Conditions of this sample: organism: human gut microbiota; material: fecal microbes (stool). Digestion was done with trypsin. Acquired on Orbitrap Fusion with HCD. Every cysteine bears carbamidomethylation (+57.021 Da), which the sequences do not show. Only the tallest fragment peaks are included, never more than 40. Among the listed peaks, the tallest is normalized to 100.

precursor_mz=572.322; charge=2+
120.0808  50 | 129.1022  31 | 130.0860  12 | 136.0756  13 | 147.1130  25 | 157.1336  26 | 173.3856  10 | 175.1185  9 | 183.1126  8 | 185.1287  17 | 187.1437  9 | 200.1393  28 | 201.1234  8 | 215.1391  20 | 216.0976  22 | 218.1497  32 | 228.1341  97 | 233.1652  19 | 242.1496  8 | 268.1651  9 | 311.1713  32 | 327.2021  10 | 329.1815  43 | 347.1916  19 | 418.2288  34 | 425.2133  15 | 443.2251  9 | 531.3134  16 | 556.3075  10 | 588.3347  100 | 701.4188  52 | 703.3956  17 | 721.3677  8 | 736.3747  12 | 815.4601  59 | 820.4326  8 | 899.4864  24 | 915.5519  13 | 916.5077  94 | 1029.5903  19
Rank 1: (carb)-AITNLGLAEAK
Estimated probability: 0.90
Mods: carbamylation on the N-terminus
Monoisotopic mass: 1142.6295 Da
Explained intensity: 82%
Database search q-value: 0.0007
Observed mass: 1142.629 Da
Stretches of unproven order: none
Annotation:
120.0808  50 "?" | 129.1022  31 "y1-H2O" | 130.0860  12 "y1-NH3" | 136.0756  13 "?" | 147.1130  25 "y1" | 157.1336  26 "int LA-CO" | 173.3856  10 "?" | 175.1185  9 "?" | 183.1126  8 "?" | 185.1287  17 "int LA" | 187.1437  9 "int IT-CO" | 200.1393  28 "a2" | 201.1234  8 "y2-NH3" | 215.1391  20 "int IT" | 216.0976  22 "int TN" | 218.1497  32 "y2" | 228.1341  97 "b2" | 233.1652  19 "?" | 242.1496  8 "int GLA" | 268.1651  9 "?" | 311.1713  32 "b3-H2O" | 327.2021  10 "?" | 329.1815  43 "b3" | 347.1916  19 "y3" | 418.2288  34 "y4" | 425.2133  15 "b4-H2O" | 443.2251  9 "b4" | 531.3134  16 "y5" | 556.3075  10 "b5" | 588.3347  100 "y6" | 701.4188  52 "y7" | 703.3956  17 "?" | 721.3677  8 "?" | 736.3747  12 "?" | 815.4601  59 "y8" | 820.4326  8 "?" | 899.4864  24 "y9-NH3" | 915.5519  13 "?" | 916.5077  94 "y9" | 1029.5903  19 "y10"